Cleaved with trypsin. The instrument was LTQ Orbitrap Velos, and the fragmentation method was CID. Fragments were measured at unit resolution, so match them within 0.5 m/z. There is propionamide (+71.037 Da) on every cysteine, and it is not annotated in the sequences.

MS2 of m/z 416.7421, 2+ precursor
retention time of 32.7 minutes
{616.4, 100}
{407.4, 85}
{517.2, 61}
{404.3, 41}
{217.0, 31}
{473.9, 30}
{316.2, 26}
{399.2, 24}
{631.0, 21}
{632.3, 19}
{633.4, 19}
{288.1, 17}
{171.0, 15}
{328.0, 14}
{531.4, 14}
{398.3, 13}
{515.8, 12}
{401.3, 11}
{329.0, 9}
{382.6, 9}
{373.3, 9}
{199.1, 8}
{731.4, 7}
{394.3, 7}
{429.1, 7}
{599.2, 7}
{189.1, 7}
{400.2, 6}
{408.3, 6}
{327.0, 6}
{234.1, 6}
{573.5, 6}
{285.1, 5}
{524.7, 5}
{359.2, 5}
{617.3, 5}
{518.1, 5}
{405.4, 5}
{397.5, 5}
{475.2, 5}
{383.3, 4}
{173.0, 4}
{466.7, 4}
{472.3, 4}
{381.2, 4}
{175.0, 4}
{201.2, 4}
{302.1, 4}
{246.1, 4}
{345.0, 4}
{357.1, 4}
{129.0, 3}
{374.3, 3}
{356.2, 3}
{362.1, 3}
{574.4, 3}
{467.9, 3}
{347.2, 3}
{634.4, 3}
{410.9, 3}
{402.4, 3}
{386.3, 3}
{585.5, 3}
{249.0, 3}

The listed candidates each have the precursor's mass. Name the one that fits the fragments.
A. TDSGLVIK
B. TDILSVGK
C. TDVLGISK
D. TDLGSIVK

Candidate C: TDVLGISK.

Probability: 0.99
Explained peaks: 189.1 [a_2] | 199.1 [b_2-H2O] | 217.0 [b_2] | 234.1 [y_2] | 288.1 [a_3] | 316.2 [b_3] | 347.2 [y_3] | 404.3 [y_4] | 405.4 [y_4 iso1] | 407.4 [prec-H2O^2] | 517.2 [y_5] | 518.1 [y_5 iso1] | 616.4 [y_6] | 617.3 [y_6 iso1] | 731.4 [y_7]